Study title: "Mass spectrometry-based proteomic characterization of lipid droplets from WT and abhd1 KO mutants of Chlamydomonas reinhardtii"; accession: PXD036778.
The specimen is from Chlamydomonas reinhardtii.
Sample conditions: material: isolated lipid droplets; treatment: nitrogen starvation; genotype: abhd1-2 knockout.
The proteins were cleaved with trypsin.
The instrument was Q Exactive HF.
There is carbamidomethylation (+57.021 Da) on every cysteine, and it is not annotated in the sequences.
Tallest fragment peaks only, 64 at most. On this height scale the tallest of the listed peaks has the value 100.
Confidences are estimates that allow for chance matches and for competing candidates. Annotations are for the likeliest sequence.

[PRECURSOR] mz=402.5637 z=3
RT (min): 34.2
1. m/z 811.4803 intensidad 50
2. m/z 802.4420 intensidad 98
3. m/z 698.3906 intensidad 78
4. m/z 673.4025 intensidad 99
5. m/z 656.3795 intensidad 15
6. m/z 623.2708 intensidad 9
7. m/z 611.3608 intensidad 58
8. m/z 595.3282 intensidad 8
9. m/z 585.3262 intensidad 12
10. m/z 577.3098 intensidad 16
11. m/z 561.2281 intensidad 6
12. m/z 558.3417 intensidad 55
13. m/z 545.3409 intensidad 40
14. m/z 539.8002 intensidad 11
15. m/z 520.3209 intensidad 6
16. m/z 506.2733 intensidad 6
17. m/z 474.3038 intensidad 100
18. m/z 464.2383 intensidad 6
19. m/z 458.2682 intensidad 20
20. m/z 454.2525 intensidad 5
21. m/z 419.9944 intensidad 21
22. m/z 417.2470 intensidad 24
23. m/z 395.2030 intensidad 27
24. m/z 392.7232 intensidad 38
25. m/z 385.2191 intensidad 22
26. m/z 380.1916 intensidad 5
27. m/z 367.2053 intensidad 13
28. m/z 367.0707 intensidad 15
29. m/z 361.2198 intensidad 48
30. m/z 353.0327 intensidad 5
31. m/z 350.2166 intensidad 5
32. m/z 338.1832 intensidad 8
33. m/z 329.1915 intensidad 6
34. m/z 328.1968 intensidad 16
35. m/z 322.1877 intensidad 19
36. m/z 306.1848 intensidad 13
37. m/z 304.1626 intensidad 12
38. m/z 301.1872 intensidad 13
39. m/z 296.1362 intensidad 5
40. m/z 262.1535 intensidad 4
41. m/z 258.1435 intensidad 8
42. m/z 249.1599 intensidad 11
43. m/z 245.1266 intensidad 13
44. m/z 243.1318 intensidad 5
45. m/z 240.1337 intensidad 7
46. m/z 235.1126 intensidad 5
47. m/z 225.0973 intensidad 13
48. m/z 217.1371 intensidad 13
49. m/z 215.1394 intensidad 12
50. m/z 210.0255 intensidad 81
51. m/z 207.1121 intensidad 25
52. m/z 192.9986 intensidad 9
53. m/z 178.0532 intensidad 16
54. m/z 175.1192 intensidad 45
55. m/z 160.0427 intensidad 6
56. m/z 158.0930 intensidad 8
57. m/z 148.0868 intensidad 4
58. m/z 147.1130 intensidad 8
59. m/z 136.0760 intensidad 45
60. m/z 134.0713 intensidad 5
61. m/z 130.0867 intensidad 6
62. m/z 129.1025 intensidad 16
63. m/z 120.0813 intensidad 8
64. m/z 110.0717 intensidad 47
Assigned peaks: 110.07 -> immonium H, 158.09 -> y1-NH3, 175.12 -> y1, 225.10 -> b2, 240.13 -> int(SAV-H2O), 245.13 -> y2-NH3, 258.14 -> int(SAV), 262.15 -> y2, 296.14 -> b3, 306.18 -> y5²⁺, 338.18 -> int(LSH), 350.22 -> int(HLV), 361.22 -> y3, 395.20 -> b4, 474.30 -> y4, 577.31 -> b6-H2O, 595.33 -> b6, 611.36 -> y5, 698.39 -> y6, 811.48 -> y7
Ranking: {"HSAVLSHLVSR": "almost certain"}
Modified residues: none
Elemental formula: C52H88N18O15
Error: +1.3 ppm
Intensity explained: 39%
Cleavages seen: 9 of 10
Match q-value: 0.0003
Taxon: Chlamydomonas reinhardtii
Measured neutral mass: 1204.669 Da
Order not shown by the fragments: H1-S2